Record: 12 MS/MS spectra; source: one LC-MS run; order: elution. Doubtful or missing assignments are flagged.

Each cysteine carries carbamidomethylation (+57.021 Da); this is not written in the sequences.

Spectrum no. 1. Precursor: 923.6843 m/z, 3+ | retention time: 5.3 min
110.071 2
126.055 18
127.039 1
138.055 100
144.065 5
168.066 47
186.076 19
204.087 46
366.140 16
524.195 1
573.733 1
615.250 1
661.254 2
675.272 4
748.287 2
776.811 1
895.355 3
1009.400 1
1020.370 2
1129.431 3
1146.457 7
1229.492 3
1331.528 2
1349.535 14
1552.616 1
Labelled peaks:
ion	m/z
immonium H	110.071
oxonium HexNAc fragment	138.055
oxonium HexNAc fragment	144.065
oxonium HexNAc-2H2O	168.066
oxonium HexNAc-H2O	186.076
oxonium HexNAc	204.087
oxonium HexHexNAc	366.140
y(4)	524.195
Y0²⁺	573.733
y(5)	661.254
Y1²⁺	675.272
y(6)	748.287
Y2²⁺	776.811
y(7)	895.355
y(8)	1009.400
Y0	1146.457
Y1	1349.535
Y2	1552.616
Peptide: HN(HexNAc4Hex5)FSHCCGK
How sure: 0.90
Matched intensity: 90%; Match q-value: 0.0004; From protein: Afamin (Afm, O89020); Position in protein: 108-116

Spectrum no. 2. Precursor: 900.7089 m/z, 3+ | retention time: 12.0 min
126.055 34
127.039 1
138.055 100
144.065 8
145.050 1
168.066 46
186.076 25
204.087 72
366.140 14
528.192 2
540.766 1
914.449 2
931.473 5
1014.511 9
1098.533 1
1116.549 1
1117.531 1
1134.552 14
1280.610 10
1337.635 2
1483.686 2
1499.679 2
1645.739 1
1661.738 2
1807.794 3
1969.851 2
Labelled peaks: none made
Peptide: no reliable match

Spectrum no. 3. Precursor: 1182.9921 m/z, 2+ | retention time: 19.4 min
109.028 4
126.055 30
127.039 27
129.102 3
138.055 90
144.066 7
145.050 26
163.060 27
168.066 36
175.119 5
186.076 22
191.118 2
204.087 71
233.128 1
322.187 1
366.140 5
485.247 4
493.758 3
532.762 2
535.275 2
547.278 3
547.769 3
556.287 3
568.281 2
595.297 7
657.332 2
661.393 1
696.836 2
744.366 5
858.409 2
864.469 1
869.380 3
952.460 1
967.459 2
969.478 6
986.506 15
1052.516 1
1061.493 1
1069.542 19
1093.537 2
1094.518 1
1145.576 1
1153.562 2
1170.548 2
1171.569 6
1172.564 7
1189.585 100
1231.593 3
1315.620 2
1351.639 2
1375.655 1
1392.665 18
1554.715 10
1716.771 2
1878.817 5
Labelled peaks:
ion	m/z
oxonium HexNAc fragment	138.055
oxonium HexNAc fragment	144.066
oxonium HexNAc-2H2O	168.066
y(1)	175.119
oxonium HexNAc-H2O	186.076
oxonium HexNAc	204.087
y(2)	322.187
oxonium HexHexNAc	366.140
y(3)	485.247
Y0²⁺	493.758
y(4)	556.287
Y1²⁺	595.297
y(5)	657.332
Y2²⁺	696.836
y(6)	744.366
y(7)	858.409
Y0	986.506
Y1	1189.585
Y2	1392.665
Y3	1554.715
Y4	1716.771
Y5	1878.817
Peptide: KN(HexNAc2Hex6)STAYFR
How sure: 0.90
Matched intensity: 68%; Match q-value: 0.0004; From protein: Protein O-glucosyltransferase 1 (Poglut1, Q8BYB9); Position in protein: 203-210

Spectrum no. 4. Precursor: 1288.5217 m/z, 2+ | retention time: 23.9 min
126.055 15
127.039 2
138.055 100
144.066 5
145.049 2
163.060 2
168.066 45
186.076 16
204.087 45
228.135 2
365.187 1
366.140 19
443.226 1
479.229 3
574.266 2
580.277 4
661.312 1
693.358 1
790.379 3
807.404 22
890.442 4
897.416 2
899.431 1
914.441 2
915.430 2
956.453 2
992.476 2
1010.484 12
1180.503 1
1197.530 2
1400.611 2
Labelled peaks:
ion	m/z
oxonium HexNAc fragment	138.055
oxonium HexNAc fragment	144.066
oxonium HexNAc-2H2O	168.066
oxonium HexNAc-H2O	186.076
oxonium HexNAc	204.087
b(2)	228.135
y(3)	365.187
oxonium HexHexNAc	366.140
b(4)	443.226
y(4)	479.229
b(5)	574.266
y(5)	580.277
y(6)	693.358
Y0	807.404
Y1	1010.484
Peptide: NLTNMSK, glycosylated (about 1769 Da of glycan, composition uncertain)
How sure: 0.90

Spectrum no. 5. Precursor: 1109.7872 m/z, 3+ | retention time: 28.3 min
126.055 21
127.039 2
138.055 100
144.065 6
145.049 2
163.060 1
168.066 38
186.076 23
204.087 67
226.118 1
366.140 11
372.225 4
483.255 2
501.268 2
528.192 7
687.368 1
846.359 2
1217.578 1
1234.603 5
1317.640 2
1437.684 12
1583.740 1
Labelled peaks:
ion	m/z
oxonium HexNAc fragment	138.055
oxonium HexNAc fragment	144.065
oxonium HexNAc-2H2O	168.066
oxonium HexNAc-H2O	186.076
oxonium HexNAc	204.087
int PQ	226.118
oxonium HexHexNAc	366.140
y(3)	372.225
y(4)-H2O	483.255
y(4)	501.268
oxonium Hex2HexNAc	528.192
y(6)	687.368
b(8)-NH3	846.359
Y0	1234.603
Y1	1437.684
Y1+Fuc	1583.740
Peptide: FANNTSVEPQK, carrying an N-glycan of composition HexNAc4Hex7Fuc1 (+2092.745 Da) at an undetermined site
How sure: 0.90

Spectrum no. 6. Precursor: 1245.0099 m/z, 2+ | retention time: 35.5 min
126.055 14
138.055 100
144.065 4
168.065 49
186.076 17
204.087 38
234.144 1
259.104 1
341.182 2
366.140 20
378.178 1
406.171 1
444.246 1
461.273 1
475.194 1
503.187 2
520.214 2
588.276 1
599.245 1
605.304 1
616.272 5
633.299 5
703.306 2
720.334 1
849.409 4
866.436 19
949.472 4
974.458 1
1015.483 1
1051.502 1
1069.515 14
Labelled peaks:
ion	m/z
oxonium HexNAc fragment	138.055
oxonium HexNAc fragment	144.065
oxonium HexNAc-2H2O	168.065
oxonium HexNAc-H2O	186.076
oxonium HexNAc	204.087
y(2)	234.144
b(3)	259.104
oxonium HexHexNAc	366.140
a(4)	378.178
b(4)	406.171
y(4)-NH3	444.246
y(4)	461.273
b(5)-NH3	503.187
b(5)	520.214
a(6)	605.304
b(6)-NH3	616.272
b(6)	633.299
b(7)-NH3	703.306
b(7)	720.334
Y0	866.436
Y1	1069.515
Peptide: GSNFN(HexNAc4Hex5)ISK
How sure: 0.90
Matched intensity: 90%; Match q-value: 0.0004; From protein: Plasma kallikrein (Klkb1, P26262); Position in protein: 123-130

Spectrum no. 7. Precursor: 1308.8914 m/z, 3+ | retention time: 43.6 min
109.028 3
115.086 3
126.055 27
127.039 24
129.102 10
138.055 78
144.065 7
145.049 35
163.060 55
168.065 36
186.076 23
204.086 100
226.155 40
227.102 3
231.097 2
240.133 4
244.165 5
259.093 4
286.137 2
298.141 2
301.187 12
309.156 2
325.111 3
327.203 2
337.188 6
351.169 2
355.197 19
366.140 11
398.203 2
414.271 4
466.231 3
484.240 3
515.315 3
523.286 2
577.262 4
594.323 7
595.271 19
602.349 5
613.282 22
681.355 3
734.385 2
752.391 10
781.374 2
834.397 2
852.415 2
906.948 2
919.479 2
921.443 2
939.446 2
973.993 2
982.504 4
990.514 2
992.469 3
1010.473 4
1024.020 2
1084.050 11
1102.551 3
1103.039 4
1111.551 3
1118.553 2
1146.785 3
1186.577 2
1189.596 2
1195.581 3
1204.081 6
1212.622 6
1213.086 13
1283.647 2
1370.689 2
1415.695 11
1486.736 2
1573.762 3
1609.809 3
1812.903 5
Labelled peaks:
ion	m/z
y(1)-H2O	129.102
oxonium HexNAc fragment	138.055
oxonium HexNAc fragment	144.065
oxonium HexNAc-2H2O	168.065
oxonium HexNAc-H2O	186.076
oxonium HexNAc	204.086
y(2)-H2O	226.155
int EP	227.102
a(2)	231.097
int PAA	240.133
y(2)	244.165
b(2)	259.093
b(5)-H2O²⁺	298.141
y(3)	301.187
int EPK-H2O	337.188
int EPK	355.197
oxonium HexHexNAc	366.140
int PAASA	398.203
y(4)	414.271
b(4)-H2O	466.231
b(4)	484.240
y(5)	515.315
int PKEPA	523.286
int PKEPAA	594.323
b(5)-H2O	595.271
y(6)	602.349
b(5)	613.282
b(7)	781.374
b(8)-H2O	834.397
b(8)	852.415
b(9)	939.446
y(20)-NH3²⁺	973.993
y(20)²⁺	982.504
b(10)-H2O	992.469
b(10)	1010.473
Y0²⁺	1111.551
y(12)-NH3	1195.581
y(12)	1212.622
Y1²⁺	1213.086
y(13)	1283.647
y(14)	1370.689
y(17)	1609.809
Peptide: EEPKEPAASAPEAQAN(HexNAc2Hex8)STLGPK
How sure: 0.90
Matched intensity: 67%; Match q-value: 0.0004; From protein: Protein disulfide-isomerase A2 (Pdia2, D3Z6P0); Position in protein: 503-524

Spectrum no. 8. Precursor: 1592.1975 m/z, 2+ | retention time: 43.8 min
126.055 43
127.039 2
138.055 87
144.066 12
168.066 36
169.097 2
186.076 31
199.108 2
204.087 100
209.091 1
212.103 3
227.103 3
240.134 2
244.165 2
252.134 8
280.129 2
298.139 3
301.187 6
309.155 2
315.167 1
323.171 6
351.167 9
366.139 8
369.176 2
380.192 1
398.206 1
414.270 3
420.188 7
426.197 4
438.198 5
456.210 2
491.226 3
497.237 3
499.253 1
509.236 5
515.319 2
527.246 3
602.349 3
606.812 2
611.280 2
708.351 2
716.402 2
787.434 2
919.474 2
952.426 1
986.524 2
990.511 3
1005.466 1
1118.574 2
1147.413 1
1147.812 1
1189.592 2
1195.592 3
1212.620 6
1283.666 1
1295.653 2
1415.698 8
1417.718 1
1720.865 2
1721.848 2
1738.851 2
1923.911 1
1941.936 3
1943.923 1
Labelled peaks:
ion	m/z
oxonium HexNAc fragment	138.055
oxonium HexNAc fragment	144.066
oxonium HexNAc-2H2O	168.066
int PA	169.097
oxonium HexNAc-H2O	186.076
a(2)	199.108
oxonium HexNAc	204.087
b(2)-H2O	209.091
b(2)	227.103
int PAA	240.134
y(2)	244.165
b(3)-H2O	280.129
b(3)	298.139
y(3)	301.187
b(4)-H2O	351.167
oxonium HexHexNAc	366.139
b(4)	369.176
y(4)	414.270
int PEAQ	426.197
b(5)-H2O	438.198
b(5)	456.210
int PEAQA	497.237
a(6)	499.253
b(6)-H2O	509.236
y(5)	515.319
b(6)	527.246
y(6)	602.349
y(12)²⁺	606.812
int PEAQAN	611.280
y(8)	787.434
b(10)	952.426
y(10)	986.524
b(11)-H2O	1005.466
y(12)-NH3	1195.592
y(12)	1212.620
y(13)	1283.666
Y0	1738.851
Y1	1941.936
Peptide: EPAASAPEAQANSTLGPK, glycosylated (about 1445 Da of glycan, composition uncertain)
How sure: 0.90

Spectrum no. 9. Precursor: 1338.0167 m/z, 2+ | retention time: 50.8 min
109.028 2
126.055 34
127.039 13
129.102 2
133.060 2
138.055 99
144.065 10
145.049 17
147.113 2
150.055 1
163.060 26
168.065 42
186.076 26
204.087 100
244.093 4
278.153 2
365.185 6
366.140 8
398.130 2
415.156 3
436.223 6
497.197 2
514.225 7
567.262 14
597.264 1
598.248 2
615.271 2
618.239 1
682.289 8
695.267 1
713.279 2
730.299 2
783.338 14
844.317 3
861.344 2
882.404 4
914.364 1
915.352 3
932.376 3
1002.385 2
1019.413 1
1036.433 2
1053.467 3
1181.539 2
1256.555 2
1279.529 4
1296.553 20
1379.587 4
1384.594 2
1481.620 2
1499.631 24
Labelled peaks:
ion	m/z
y(1)-H2O	129.102
oxonium HexNAc fragment	138.055
oxonium HexNAc fragment	144.065
y(1)	147.113
oxonium HexNAc-2H2O	168.065
oxonium HexNAc-H2O	186.076
oxonium HexNAc	204.087
b(2)	244.093
y(2)	278.153
y(3)	365.185
oxonium HexHexNAc	366.140
b(4)-NH3	398.130
b(4)	415.156
y(4)	436.223
b(5)-NH3	497.197
b(5)	514.225
y(5)	567.262
b(6)-H2O	597.264
b(6)-NH3	598.248
b(6)	615.271
y(6)	682.289
b(7)-NH3	713.279
b(7)	730.299
y(7)	783.338
b(8)-NH3	844.317
b(8)	861.344
y(8)	882.404
b(9)-H2O	914.364
b(9)-NH3	915.352
b(9)	932.376
b(10)-NH3	1002.385
b(10)	1019.413
y(10)-NH3	1036.433
y(10)	1053.467
Y0	1296.553
Y1	1499.631
Peptide: DQGN(HexNAc2Hex6)VTDMASMK
How sure: 0.90
Matched intensity: 79%; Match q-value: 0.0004; From protein: Phospholipase B-like 1 (Plbd1, Q8VCI0); Position in protein: 441-452

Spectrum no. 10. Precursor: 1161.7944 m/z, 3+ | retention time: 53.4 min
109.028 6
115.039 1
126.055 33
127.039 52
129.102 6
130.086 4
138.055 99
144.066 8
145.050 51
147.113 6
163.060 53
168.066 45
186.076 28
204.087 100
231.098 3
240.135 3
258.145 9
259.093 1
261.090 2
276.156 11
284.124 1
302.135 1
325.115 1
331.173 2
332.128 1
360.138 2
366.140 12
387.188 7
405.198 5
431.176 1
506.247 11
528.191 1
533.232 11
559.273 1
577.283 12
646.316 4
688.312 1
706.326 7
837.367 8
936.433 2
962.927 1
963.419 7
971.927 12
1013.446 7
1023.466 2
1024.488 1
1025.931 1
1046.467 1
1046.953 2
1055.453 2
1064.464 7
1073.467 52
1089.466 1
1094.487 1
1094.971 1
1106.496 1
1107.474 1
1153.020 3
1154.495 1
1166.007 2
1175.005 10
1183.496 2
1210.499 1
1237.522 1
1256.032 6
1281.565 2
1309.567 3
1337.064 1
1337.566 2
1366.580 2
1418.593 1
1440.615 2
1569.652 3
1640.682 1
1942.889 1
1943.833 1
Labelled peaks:
ion	m/z
y(1)-H2O	129.102
y(1)-NH3	130.086
oxonium HexNAc fragment	138.055
oxonium HexNAc fragment	144.066
y(1)	147.113
oxonium HexNAc-2H2O	168.066
oxonium HexNAc-H2O	186.076
oxonium HexNAc	204.087
int TE	231.098
y(2)-H2O	258.145
int EE	259.093
int ME	261.090
y(2)	276.156
int EAT-H2O	284.124
int EAT	302.135
b(3)	331.173
int MEA	332.128
int TEE	360.138
oxonium HexHexNAc	366.140
y(3)-H2O	387.188
y(3)	405.198
int EATE	431.176
y(4)	506.247
oxonium Hex2HexNAc	528.191
b(5)	533.232
y(5)-H2O	559.273
y(5)	577.283
b(6)	646.316
y(6)-H2O	688.312
y(6)	706.326
y(7)	837.367
y(8)	936.433
Y0²⁺	971.927
y(9)	1023.466
Y1²⁺	1073.467
b(10)-NH3	1089.466
b(10)	1106.496
Y2²⁺	1175.005
y(10)	1183.496
b(11)	1237.522
Y3²⁺	1256.032
Y4²⁺	1337.064
Y4²⁺ isotope	1337.566
b(12)	1366.580
Peptide: SSRSDIN(HexNAc2Hex7)CSVMEATEEK
How sure: 0.90
Matched intensity: 66%; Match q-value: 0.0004; From protein: Dipeptidyl peptidase 1 (Ctsc, P97821); Position in protein: 47-63

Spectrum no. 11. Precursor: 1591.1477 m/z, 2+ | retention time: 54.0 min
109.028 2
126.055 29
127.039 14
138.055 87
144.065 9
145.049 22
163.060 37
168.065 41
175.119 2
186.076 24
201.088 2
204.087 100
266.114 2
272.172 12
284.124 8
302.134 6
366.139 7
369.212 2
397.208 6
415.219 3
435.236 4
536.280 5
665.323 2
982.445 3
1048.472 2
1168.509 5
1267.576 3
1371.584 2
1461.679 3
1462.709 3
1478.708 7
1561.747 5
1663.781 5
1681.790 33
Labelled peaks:
ion	m/z
oxonium HexNAc fragment	138.055
oxonium HexNAc fragment	144.065
oxonium HexNAc-2H2O	168.065
y(1)	175.119
oxonium HexNAc-H2O	186.076
b(2)	201.088
oxonium HexNAc	204.087
y(2)	272.172
b(3)-H2O	284.124
b(3)	302.134
oxonium HexHexNAc	366.139
b(4)-H2O	397.208
b(4)	415.219
y(3)	435.236
y(4)	536.280
y(5)	665.323
Y0	1478.708
Y1	1681.790
Peptide: EATIVGEN(HexNAc2Hex8)ETYPR
How sure: 0.90
Matched intensity: 72%; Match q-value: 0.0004; From protein: Protein sel-1 homolog 1 (Sel1l, Q9Z2G6); Position in protein: 597-609

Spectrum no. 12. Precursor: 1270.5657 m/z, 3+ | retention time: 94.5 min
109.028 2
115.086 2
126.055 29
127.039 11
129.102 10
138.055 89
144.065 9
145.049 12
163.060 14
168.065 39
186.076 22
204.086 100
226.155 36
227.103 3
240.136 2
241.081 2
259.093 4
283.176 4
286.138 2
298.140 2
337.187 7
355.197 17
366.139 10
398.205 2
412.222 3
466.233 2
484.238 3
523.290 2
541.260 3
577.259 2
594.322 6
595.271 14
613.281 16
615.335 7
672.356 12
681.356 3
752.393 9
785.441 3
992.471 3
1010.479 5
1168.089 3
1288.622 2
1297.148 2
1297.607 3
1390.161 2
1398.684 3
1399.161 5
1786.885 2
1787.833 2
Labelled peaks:
ion	m/z
oxonium HexNAc fragment	138.055
oxonium HexNAc fragment	144.065
oxonium HexNAc-2H2O	168.065
oxonium HexNAc-H2O	186.076
oxonium HexNAc	204.086
int PK	226.155
int EP	227.103
int PAA	240.136
b(2)-H2O	241.081
b(2)	259.093
int GPK	283.176
b(5)-H2O²⁺	298.140
int EPK-H2O	337.187
int EPK	355.197
oxonium HexHexNAc	366.139
int PAASA	398.205
int GPKE	412.222
b(4)-H2O	466.233
b(4)	484.238
int PKEPA	523.290
int PKEPAA	594.322
b(5)-H2O	595.271
b(5)	613.281
y(5)	615.335
y(6)	672.356
y(7)	785.441
b(10)-H2O	992.471
b(10)	1010.479
y(23)²⁺	1168.089
Y0²⁺	1297.148
Y1²⁺	1398.684
Peptide: EEPKEPAASAPEAQAN(HexNAc2Hex5)STLGPKEEL
How sure: 0.90
Matched intensity: 79%; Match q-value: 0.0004; From protein: Protein disulfide-isomerase A2 (Pdia2, D3Z6P0); Position in protein: 503-527

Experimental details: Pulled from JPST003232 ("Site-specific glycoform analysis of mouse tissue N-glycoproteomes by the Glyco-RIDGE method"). Source organism: Mus musculus. The study maps site-specific N-glycoforms across six mouse tissues (kidney, liver, pancreas, spleen, stomach, testis) to compare glycan heterogeneity between tissues. It uses an MS1-based glycopeptide detection method (Glyco-RIDGE). Glycopeptides were desialylated and some were fractionated on reversed-phase (ODS) before LC-MS. The sample: material: pancreas. The proteins underwent trypsin digestion. The instrument used was LTQ Orbitrap Velos.